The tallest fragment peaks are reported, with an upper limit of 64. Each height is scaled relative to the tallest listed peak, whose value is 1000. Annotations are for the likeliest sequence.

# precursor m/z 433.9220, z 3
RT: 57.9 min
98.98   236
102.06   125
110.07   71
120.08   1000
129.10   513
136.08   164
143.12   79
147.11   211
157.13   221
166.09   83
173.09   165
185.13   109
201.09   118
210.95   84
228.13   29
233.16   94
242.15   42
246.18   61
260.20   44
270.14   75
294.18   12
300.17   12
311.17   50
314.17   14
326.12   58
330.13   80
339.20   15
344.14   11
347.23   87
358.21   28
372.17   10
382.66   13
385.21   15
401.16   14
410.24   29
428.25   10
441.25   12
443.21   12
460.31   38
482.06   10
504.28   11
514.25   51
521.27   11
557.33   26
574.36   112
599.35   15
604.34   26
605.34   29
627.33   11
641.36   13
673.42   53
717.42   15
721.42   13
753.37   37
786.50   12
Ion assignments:
129.10 → y1-H2O
157.13 → a2
147.11 → y1
102.06 → imm E
574.36 → y5
185.13 → b2
347.23 → y3
330.13 → int. AEE
246.18 → y2
673.42 → y6
514.25 → b5
460.31 → y4
410.24 → y11+++
557.33 → y5-NH3
385.21 → b4
314.17 → int. IAE
443.21 → int. IAEE
786.50 → y7
627.33 → b6
428.25 → precursor-NH3+++
372.17 → int. EEL
Candidate: AIAEELVNLTVK
P(correct): 0.99
Modifications: none
Elemental formula: C58H102N14O19
Precursor error: -0.3 ppm
Bonds covered: 10 of 11
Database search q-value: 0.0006
Residues whose order the peaks leave open: A3-E4

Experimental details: Protease for the digest: trypsin. These spectra were measured on Q Exactive HF.